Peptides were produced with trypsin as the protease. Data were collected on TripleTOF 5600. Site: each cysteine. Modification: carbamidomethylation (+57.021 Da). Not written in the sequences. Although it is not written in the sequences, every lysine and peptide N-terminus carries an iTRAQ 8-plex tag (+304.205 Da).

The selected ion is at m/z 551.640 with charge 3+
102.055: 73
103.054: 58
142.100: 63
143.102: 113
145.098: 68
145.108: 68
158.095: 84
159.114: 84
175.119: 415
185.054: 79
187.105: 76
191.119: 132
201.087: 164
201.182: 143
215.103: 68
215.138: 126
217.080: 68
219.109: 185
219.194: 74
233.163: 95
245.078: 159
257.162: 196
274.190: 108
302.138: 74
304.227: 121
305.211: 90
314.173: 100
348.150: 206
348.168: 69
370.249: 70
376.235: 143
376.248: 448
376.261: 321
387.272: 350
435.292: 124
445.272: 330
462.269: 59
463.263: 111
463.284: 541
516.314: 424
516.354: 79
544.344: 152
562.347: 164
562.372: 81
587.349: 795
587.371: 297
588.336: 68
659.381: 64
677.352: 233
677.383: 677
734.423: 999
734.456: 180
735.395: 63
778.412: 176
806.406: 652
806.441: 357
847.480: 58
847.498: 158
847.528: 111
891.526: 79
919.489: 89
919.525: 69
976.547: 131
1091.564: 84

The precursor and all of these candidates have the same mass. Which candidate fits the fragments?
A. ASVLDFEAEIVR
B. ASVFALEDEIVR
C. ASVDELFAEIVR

Candidate C. How many b and y ions does each candidate match? 9 for A, 8 for B and 15 for C.

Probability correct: 0.99
Ion assignments: 734.423 y6, 587.349 y5, 677.383 b4, 806.406 b5, 463.284 b2, 376.248 b1, 516.314 y4, 175.119 y1, 387.272 y3, 445.272 b2-H2O, 257.162 y2-NH3, 201.087 int(AE), 562.347 b3, 245.078 int(DE), 847.498 y7, 544.344 b3-H2O, 976.547 y8, 435.292 a2, 274.190 y2, 314.173 int(AEI), 305.211 whole tag, 919.489 b6, 158.095 y1-NH3, 1091.564 y9, 102.055 immonium E, 370.249 y3-NH3, 215.103 int(VD), 217.080 int(DE-CO)